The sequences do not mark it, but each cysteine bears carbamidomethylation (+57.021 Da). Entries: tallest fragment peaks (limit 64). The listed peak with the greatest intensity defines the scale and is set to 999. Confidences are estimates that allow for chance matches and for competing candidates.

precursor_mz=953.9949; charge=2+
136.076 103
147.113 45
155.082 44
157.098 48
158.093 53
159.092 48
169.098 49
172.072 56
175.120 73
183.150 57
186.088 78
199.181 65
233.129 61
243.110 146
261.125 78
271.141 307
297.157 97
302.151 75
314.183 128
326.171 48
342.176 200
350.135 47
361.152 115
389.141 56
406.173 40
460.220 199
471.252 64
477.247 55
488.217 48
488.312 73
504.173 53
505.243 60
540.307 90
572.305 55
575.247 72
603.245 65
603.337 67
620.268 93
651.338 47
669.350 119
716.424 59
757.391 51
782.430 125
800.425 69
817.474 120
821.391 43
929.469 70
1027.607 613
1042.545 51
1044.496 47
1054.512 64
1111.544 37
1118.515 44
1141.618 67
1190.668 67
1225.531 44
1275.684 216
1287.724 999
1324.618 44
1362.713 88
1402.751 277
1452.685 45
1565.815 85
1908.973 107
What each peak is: 147.113 y1 +K, 488.312 y4 +EIV, 603.337 y5 +D, 716.424 y6 +L, 817.474 y7 +T, 1027.607 y9 +PL, 1190.668 y10 +Y, 1287.724 y11 +P, 1402.751 y12 +D, 1565.815 y13 +Y, 157.098 b2 +VG, 271.141 b3 +N, 342.176 b4 +A, 505.243 b5 +Y, 620.268 b6 +D, 488.217 b5-17, 603.245 b6-17, 314.183 a4, 477.247 a5, 158.093 int(NA-28), 172.072 int(GN), 186.088 int(NA), 233.129 int(PY-28), 243.110 int(GNA), 261.125 int(PY), 350.135 int(AYD), 406.173 int(GNAY), 540.307 int(PLTLD), 669.350 int(PLTLDE), 136.076 imm Y
Putative peptide: VGNAYDPYPLTLDEIVK (secure, 99%)
Modified residues: none
Error: +1.5 ppm
Cleavages seen: 12 of 16
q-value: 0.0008
Protein match: Transcription termination/antitermination protein NusG (nusG, A0ABY3Z3M6)
Location: 196-212
Protein's organism: Streptomyces rimosus
Cleavage: one end was not made by the enzyme

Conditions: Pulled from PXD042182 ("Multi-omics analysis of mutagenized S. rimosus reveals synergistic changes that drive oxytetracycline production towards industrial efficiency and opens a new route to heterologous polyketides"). Species of origin: Streptomyces rimosus subsp. rimosus. Sample conditions: material: cells. Digestion enzyme: trypsin. Analysis was carried out on Q Exactive HF. Where isotope peaks gave a fragment's charge, it was converted to its singly charged m/z.